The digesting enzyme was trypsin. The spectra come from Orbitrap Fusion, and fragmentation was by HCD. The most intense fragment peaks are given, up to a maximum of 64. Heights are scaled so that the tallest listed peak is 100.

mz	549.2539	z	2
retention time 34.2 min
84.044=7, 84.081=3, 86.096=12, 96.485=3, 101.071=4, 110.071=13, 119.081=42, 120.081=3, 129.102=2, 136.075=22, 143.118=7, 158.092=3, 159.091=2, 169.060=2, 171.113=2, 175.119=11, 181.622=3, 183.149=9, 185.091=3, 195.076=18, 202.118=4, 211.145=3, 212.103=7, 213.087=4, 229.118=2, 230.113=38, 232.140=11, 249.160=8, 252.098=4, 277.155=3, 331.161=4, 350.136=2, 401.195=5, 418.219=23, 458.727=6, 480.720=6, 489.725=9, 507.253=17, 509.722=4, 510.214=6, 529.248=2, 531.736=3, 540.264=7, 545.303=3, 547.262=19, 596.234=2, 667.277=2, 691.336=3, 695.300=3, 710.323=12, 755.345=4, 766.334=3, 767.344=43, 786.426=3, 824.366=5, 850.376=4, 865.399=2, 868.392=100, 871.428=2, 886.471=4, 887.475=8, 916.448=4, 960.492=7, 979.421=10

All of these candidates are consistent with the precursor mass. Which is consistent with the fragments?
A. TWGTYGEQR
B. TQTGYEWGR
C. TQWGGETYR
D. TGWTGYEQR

B
The b and y ions that match come to 1 for A, 9 for B, 3 for C and 1 for D.

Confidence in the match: 0.99
Ion assignments: immonium E-H2O 84.04, immonium Q 101.07, immonium Y 136.08, y(1)-NH3+ 158.09, immonium W 159.09, y(1)+ 175.12, a(2)+ 202.12, b(2)-H2O+ 212.10, b(2)-NH3+ 213.09, b(2)+ 230.11, y(2)+ 232.14, b(3)+ 331.16, internal-GYE 350.14, y(3)-NH3+ 401.20, y(3)+ 418.22, y(8)-H2O++ 489.73, y(4)-H2O+ 529.25, y(4)+ 547.26, y(5)+ 710.32, y(6)+ 767.34, y(7)-H2O+ 850.38, y(7)+ 868.39, y(8)-NH3+ 979.42